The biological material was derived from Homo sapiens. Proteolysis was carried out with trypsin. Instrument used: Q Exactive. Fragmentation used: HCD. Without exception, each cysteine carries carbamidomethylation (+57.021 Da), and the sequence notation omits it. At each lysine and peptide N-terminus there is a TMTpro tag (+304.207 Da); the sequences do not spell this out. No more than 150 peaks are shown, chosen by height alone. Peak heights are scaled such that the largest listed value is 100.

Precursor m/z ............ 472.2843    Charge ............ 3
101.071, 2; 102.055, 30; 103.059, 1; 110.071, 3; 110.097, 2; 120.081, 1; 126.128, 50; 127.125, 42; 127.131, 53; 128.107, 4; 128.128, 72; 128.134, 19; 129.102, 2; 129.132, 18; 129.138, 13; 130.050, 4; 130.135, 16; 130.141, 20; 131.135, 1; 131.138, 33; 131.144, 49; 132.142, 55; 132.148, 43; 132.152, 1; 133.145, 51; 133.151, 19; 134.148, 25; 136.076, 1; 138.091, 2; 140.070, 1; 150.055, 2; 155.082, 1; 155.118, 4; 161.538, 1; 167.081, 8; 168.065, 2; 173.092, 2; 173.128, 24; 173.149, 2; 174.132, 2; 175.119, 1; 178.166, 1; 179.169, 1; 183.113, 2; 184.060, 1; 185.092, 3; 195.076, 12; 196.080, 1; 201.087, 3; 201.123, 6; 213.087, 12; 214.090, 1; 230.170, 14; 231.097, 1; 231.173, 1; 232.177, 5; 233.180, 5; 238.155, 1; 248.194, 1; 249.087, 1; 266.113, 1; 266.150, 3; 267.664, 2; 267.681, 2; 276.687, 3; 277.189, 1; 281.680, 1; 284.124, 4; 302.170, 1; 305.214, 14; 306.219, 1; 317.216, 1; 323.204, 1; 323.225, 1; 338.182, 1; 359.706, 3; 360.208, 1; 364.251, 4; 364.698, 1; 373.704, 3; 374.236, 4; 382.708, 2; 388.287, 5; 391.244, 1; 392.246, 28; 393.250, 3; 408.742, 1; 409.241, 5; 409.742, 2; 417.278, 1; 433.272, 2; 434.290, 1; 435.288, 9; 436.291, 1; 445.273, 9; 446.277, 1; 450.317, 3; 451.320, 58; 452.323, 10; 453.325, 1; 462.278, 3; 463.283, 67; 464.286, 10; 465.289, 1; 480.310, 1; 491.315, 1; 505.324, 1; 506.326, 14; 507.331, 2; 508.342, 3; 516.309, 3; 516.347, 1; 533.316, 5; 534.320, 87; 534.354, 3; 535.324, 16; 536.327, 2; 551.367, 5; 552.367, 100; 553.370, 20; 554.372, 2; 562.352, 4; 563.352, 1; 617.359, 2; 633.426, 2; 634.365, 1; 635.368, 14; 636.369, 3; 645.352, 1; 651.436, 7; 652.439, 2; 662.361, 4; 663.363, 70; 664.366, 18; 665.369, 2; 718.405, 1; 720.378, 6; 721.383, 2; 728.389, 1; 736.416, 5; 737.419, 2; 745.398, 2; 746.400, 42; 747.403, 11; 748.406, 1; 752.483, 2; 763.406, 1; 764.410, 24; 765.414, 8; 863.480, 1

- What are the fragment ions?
  451.320 is y1 +K; 552.367 is y2 +T; 276.687 is y2++; 651.436 is y3 +V; 752.483 is y4 +T; 392.246 is b1 +S; 463.283 is b2 +A; 534.320 is b3 +A; 663.363 is b4 +E; 764.410 is b5 +T; 863.480 is b6 +V; 434.290 is y1-NH3; 534.354 is y2-H2O; 267.681 is y2-H2O++; 633.426 is y3-H2O; 317.216 is y3-H2O++; 445.273 is b2-H2O; 516.309 is b3-H2O; 645.352 is b4-H2O; 746.400 is b5-H2O; 364.251 is a1; 435.288 is a2; 506.326 is a3; 635.368 is a4; 736.416 is a5; 173.092 is internal AE-CO; 173.128 is internal TV-CO; 183.113 is internal TV-H2O; 201.087 is internal AE; 201.123 is internal TV; 213.087 is internal ET-H2O; 231.097 is internal ET; 302.170 is internal TVT; 102.055 is E immonium; 305.214 is intact tag; 126.128 is reporter ion; 127.125 is reporter ion; 127.131 is reporter ion; 128.128 is reporter ion; 128.134 is reporter ion; 129.132 is reporter ion; 129.138 is reporter ion; 130.135 is reporter ion; 130.141 is reporter ion; 131.135 is reporter ion; 131.138 is reporter ion; 131.144 is reporter ion; 132.142 is reporter ion; 132.148 is reporter ion; 132.152 is reporter ion; 133.145 is reporter ion; 133.151 is reporter ion; 134.148 is reporter ion; 103.059 is E immonium isotope; 174.132 is internal TV-CO isotope; 214.090 is internal ET-H2O isotope; 277.189 is y2++ isotope; 306.219 is intact tag isotope; 393.250 is b1 isotope; 436.291 is a2 isotope; 446.277 is b2-H2O isotope; 452.323 is y1 isotope; 453.325 is y1 2nd isotope; 464.286 is b2 isotope; 465.289 is b2 2nd isotope; 507.331 is a3 isotope; 535.324 is b3 isotope; 536.327 is b3 2nd isotope; 553.370 is y2 isotope; 554.372 is y2 2nd isotope; 636.369 is a4 isotope; 652.439 is y3 isotope; 664.366 is b4 isotope; 665.369 is b4 2nd isotope; 737.419 is a5 isotope; 747.403 is b5-H2O isotope; 748.406 is b5-H2O 2nd isotope; 765.414 is b5 isotope

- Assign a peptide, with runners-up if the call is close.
  1) SAAETVTK [99%]

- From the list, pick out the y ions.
  y1, y2, y3 and y4.

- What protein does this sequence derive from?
  10 kDa heat shock protein, mitochondrial (HSPE1, P61604), residues 21 to 28.